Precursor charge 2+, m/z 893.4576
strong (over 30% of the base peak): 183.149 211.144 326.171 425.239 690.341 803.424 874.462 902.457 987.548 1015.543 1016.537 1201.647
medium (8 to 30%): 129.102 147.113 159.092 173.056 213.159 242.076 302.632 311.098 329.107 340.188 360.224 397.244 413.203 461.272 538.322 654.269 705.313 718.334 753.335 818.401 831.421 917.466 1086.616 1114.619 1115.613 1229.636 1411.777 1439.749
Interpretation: unknown

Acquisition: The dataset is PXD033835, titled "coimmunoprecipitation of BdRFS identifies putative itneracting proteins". The sample material stems from Brachypodium distachyon. The sample: material: leaf; health: healthy; extract: co-immunoprecipitation eluate, in-gel trypsin digest. Cleavage enzyme: trypsin. The peptide ions were fragmented by HCD; the mass spectrometer was Q Exactive HF.